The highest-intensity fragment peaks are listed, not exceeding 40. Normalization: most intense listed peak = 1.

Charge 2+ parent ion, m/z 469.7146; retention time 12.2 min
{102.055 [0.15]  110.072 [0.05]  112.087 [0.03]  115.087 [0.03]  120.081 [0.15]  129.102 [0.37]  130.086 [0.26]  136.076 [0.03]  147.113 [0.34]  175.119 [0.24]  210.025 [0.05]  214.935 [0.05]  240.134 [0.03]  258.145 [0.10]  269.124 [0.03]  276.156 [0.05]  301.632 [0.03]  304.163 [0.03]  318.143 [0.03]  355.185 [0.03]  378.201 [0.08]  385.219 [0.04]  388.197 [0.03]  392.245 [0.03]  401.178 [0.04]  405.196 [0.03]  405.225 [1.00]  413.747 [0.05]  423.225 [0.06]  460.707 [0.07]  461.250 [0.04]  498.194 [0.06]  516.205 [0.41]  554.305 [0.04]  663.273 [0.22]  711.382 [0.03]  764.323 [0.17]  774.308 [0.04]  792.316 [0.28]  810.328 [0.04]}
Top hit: ERDDFEK
Reliability: 0.99
Elemental formula: C39H59N11O16; Calculated monoisotopic mass: 937.4141 Da; Bond coverage: 5 of 6; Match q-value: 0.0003; Source protein: Coagulation factor VII-like (LOC121393819, A0A1L8GAX6); Residues: 233-239; Organism: Xenopus laevis; Neutral mass: 937.415 Da; Order not shown by the fragments: R2-D3
Fragment ions: {"b4+": 516.205, "y1-H2O+": 129.102, "y1+": 147.113, "b6+": 792.316, "y1-NH3+": 130.086, "b5+": 663.273, "a6+": 764.323, "a1+": 102.055, "imm F": 120.081, "y2-H2O+": 258.145, "precursor-H2O++": 460.707, "b4-H2O+": 498.194, "y3+": 423.225, "y2+": 276.156, "b6-H2O+": 774.308, "b3+": 401.178, "b2-NH3+": 269.124, "imm R-NH3": 112.087, "y6++": 405.196}

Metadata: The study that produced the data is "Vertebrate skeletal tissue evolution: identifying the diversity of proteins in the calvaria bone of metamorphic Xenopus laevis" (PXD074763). The sample was prepared from Xenopus laevis. Sample details: material: calvaria bone (frontoparietal); time: stage NF60 (metamorphic tadpole). The enzyme used for digestion was trypsin. Measured on Q Exactive HF-X (HCD).